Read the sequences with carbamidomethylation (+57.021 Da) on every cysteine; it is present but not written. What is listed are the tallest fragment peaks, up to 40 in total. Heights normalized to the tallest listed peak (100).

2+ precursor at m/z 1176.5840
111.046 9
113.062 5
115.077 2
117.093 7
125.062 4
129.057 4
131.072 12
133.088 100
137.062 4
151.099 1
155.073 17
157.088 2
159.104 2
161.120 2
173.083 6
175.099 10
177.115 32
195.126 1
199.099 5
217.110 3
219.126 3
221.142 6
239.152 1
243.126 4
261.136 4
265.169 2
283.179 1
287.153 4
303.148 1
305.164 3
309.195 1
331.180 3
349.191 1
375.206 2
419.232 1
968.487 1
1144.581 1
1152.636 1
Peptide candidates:
1. (+27.99)-M(+15.99)IQPFDFYNPTHIVFGPER (0.25)
2. M(+15.99)IQPFDFYNPT(+27.99)HIVFGPER (0.05)
3. something else (0.70)
Annotation under the best match: y16++ 968.487 | y10 1152.636

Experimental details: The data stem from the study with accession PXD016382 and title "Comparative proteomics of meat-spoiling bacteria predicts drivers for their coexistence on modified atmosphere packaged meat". Experimental condition: material: bacterial cells; medium: meat simulation medium; time: exponential growth phase. The peptides come from proteins digested with trypsin. For these measurements the instrument was Q Exactive HF-X and fragmentation was done by HCD.